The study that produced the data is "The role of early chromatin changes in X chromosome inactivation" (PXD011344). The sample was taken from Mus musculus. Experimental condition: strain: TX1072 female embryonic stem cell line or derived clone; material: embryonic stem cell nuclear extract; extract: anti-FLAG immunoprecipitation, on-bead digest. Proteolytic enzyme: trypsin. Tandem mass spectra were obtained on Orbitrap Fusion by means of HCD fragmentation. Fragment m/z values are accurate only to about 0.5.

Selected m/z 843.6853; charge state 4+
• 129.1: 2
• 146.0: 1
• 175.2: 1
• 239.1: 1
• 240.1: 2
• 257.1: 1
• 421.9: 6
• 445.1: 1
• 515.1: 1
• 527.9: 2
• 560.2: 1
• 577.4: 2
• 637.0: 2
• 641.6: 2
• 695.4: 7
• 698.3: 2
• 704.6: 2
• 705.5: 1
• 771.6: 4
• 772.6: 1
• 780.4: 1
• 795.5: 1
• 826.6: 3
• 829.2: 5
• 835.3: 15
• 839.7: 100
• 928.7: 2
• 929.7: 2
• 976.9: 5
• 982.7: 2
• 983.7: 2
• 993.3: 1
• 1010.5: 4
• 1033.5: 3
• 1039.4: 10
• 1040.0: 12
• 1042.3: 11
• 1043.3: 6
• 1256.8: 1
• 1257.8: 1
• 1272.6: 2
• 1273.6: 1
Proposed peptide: QQSTGSDRLSQTPESLDFLKVPDQGVAGVRR
Reliability: 99%
Precursor error: -3.2 ppm
Explained intensity: 21%
Bonds covered: 6 of 30
Source protein: Unconventional myosin-Ie (Myo1e, E9Q634)
Neutral mass: 3370.712 Da
Order not fixed by the main ion series: G5-T12, P13-L16, D17-L19, K20-R31
Fragment ions: 240.1 = b2-NH3, 641.6 = y12^2+, 695.4 = y19^3+, 829.2 = y15^2+, 976.9 = y27^3+, 1010.5 = y28^3+, 1039.4 = y29^3+, 1042.3 = y19^2+, 1272.6 = b12-NH3, 1273.6 = b12-NH3 13C